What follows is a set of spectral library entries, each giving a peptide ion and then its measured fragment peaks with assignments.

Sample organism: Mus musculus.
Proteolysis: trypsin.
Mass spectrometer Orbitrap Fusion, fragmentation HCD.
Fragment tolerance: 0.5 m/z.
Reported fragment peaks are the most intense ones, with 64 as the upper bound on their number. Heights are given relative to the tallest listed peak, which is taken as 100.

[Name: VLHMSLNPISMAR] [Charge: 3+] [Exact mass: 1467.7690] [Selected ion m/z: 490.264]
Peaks
129.17 18
136.12 27
159.11 11
175.15 16 <y1>
183.15 24
199.17 14
201.18 9
211.15 6
228.25 6 <y2-18>
229.18 7 <y2-17>
235.23 6
294.34 8
327.51 8
337.69 19 <y6^2+>
338.43 8
350.24 16 <b3>
377.34 10 <y3>
398.40 8 <b7^2+>
447.30 8
464.30 100 <y4>
465.23 25 <y4 isotope>
484.79 16
486.43 8
524.29 8
537.37 6
550.29 6 <b5-18>
568.34 12 <b5>
577.35 22 <y5>
578.39 8 <y5 isotope>
637.40 10
663.38 10 <b6-18>
674.41 29 <y6>
675.43 13 <y6 isotope>
681.43 11 <b6>
682.44 7
725.33 9
750.45 9
795.47 38 <b7>
796.48 21 <b7 isotope>
797.47 6
799.44 7
800.39 3
821.51 3
838.42 3
846.52 3
847.50 2
858.54 3
913.42 2
914.48 2
937.50 2
959.60 1
971.66 2
984.48 1
1046.59 1
1047.59 2
1048.60 2
1066.54 1
1067.49 1
1179.60 1
1180.65 1
Certainty: 0.99

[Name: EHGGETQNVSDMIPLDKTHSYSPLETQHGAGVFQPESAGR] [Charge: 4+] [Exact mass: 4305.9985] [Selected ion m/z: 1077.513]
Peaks
129.16 2
175.13 2 <y1>
249.12 3 <b2-18>
250.04 1
260.24 1
267.13 5 <b2>
324.24 1
390.22 1 <y4>
454.27 1
464.24 1
510.21 1 <b5>
577.86 3 <b11^2+>
599.20 1
616.34 4 <y6>
634.63 1
643.25 1
656.68 3
657.31 3
692.44 1
709.71 6
710.46 2
744.47 2 <y7>
758.16 2
759.08 2
791.80 2
819.72 2
824.53 2
862.46 6
879.25 2
891.39 3 <y8>
892.48 2 <y8 isotope>
941.35 3
953.31 4
954.55 3
970.92 23 <y27^3+>
984.81 3
999.26 3
1028.36 11
1045.72 11 <b19^2+>
1052.23 8
1069.10 31
1073.50 100
1109.83 6 <y21^2+>
1118.79 5
1119.63 8 <y31^3+>
1175.58 7 <y12>
1177.79 4
1190.73 4
1218.44 3
1228.83 5 <y23^2+>
1231.90 3
1232.91 4
1267.08 7
1269.61 3
1329.00 4
1342.53 2
1347.99 14 <y38^3+>
1348.69 7
1349.53 3
1398.69 2 <b13>
1455.43 2 <y27^2+>
1456.31 2
Certainty: 0.90